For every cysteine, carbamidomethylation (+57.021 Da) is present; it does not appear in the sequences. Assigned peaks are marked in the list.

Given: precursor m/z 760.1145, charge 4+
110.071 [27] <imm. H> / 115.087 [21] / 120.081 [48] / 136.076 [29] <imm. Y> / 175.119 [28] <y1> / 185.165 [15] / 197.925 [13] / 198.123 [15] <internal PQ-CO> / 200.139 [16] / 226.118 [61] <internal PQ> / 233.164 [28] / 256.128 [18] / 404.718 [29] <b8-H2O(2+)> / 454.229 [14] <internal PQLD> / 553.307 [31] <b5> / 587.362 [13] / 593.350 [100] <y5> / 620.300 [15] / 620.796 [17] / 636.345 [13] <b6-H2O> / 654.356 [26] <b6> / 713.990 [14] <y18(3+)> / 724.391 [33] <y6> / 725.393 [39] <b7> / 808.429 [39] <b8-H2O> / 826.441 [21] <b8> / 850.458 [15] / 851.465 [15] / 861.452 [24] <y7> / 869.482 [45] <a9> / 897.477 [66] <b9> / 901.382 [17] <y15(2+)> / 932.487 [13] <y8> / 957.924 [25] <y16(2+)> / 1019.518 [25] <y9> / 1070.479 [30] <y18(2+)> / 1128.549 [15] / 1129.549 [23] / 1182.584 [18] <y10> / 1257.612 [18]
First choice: DRAPLTATAPQLDDEEMYSAHMPAHLR at M+1
Reliability: fairly confident, 90%
Theoretical neutral mass: 3035.4229 Da
Organism: Homo sapiens
Order taken from the database: D1-L5, P10-Q11, D13-M17, P23-L26

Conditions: Sample organism: Homo sapiens. The sample: material: Burkitt lymphoma cells; extract: whole proteome; method: Q Exactive LC-MS/MS. The technique used to fragment the peptides was HCD.